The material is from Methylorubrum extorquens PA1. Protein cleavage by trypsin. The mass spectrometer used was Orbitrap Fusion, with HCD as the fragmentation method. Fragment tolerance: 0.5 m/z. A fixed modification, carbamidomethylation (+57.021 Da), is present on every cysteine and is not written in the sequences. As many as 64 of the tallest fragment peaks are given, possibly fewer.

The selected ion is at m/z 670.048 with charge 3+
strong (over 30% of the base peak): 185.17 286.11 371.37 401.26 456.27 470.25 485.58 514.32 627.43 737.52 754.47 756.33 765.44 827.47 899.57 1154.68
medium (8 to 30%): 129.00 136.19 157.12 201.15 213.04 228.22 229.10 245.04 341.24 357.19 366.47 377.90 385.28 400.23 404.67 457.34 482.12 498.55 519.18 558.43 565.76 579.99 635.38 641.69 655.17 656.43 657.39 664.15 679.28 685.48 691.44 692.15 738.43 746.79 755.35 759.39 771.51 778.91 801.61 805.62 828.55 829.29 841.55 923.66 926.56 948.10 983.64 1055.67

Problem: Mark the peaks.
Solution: 157.12 -> y1-H2O+, 201.15 -> y3++, 286.11 -> b3+, 401.26 -> y3+, 514.32 -> y4+, 627.43 -> y5+, 664.15 -> p-H2O+++, 691.44 -> y12++ or b13++, 756.33 -> y6+ or y13++, 805.62 -> y14++, 827.47 -> y7+, 828.55 -> y7+ M+1, 926.56 -> y8+, 948.10 -> y17++, 1055.67 -> y9+, 1154.68 -> y10+

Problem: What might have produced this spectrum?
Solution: IGDIVEVKVEVAELIPER (0.99)

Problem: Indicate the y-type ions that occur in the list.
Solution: y3, y4, y5, y7, y8, y9, y10, y14 and y17.